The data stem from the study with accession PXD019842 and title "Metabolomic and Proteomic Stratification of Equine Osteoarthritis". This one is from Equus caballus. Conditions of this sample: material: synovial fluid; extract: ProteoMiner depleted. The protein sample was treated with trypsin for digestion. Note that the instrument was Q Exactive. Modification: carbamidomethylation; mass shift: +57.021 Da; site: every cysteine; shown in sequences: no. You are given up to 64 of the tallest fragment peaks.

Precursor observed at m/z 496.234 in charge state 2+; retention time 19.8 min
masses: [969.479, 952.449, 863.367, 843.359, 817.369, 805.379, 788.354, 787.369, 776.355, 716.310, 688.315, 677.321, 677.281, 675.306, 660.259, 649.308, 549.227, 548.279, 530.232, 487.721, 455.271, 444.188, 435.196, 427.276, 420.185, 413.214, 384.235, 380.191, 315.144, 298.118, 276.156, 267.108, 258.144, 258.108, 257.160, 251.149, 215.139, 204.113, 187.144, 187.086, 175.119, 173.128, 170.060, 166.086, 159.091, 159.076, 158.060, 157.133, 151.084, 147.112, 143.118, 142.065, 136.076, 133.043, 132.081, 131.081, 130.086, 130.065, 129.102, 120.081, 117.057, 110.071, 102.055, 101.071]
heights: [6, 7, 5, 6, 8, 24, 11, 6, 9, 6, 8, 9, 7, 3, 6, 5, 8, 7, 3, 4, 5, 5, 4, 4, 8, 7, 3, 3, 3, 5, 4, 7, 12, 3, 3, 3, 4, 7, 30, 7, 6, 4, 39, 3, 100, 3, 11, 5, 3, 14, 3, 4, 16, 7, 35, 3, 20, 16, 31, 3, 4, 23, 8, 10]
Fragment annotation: -
Assignment: unknown